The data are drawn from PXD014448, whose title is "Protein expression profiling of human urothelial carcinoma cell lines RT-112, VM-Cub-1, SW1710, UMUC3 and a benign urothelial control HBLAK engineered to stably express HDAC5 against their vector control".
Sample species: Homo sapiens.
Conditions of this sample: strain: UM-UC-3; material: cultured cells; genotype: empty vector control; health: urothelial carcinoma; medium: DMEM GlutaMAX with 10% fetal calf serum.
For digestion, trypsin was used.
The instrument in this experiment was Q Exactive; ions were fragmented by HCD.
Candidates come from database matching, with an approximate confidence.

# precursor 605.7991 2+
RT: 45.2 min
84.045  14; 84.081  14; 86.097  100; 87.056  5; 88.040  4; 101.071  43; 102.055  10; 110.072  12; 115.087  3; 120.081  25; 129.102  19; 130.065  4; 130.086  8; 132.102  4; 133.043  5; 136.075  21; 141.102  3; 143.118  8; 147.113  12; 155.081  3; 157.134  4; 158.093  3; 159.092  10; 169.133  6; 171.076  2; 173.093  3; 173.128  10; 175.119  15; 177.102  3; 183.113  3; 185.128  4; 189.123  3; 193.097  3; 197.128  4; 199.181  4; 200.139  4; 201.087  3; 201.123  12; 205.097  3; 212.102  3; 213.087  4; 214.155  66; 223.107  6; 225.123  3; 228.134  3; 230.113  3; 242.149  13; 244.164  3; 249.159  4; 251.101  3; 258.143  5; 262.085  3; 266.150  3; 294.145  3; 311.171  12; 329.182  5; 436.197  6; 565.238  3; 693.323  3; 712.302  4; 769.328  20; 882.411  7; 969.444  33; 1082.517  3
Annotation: 175.119 [y1], 436.197 [y3], 565.238 [y4], 712.302 [y5], 769.328 [y6], 882.411 [y7], 969.444 [y8], 242.149 [b2], 329.182 [b3], 158.093 [y1-17], 311.171 [b3-18], 101.071 [a1], 214.155 [a2], 173.128 [internal-LS-28], 177.102 [internal-GF-28], 183.113 [internal-LS-18], 201.123 [internal-LS], 205.097 [internal-GF], 258.143 [internal-SIG], 262.085 [internal-TC[Carbamidomethyl]], 84.045 [Imm-E-18], 86.097 [Imm-L/I], 102.055 [Imm-E], 120.081 [Imm-F], 133.043 [Imm-C(cam)]
Best match: [Carbamidomethyl]-ALSIGFETC[Carbamidomethyl]R
Confidence: 70%
Other contenders: something else [30%]